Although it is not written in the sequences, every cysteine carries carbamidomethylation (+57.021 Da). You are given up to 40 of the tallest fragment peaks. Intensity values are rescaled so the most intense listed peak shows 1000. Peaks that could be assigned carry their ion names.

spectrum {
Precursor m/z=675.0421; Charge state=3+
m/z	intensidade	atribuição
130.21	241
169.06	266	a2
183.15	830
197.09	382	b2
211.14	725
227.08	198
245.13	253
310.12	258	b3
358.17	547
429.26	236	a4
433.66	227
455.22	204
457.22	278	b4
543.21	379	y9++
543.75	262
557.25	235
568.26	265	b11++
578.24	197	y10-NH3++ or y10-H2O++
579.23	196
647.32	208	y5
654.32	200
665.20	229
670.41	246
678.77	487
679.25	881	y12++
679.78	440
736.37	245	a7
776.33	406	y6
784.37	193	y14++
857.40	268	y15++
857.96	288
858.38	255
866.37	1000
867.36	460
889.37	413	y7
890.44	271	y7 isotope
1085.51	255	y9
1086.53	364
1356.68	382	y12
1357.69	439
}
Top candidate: VPIFPLPSSPVIEKNEEK - fairly high, 90%
Modifications: none | Elemental formula: C94H151N21O28 | Theoretical neutral mass: 2022.1037 Da | Precursor error: +0.4 ppm | Intensity explained: 41% | Cleavages seen: 8 of 17 | Protein: Glycosyl transferase, family 2 (Tery_2707, Q111C8) | Protein positions: 773-790 | Organism: Trichodesmium erythraeum | Precursor neutral mass: 2022.104 Da

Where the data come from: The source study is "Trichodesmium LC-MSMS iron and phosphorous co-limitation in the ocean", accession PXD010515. The sample originates from Trichodesmium erythraeum IMS101. Experimental condition: strain: IMS101. The sample was digested using trypsin. Measurements were performed with Orbitrap Fusion as the instrument. Expect fragment mass errors of up to 0.5 m/z.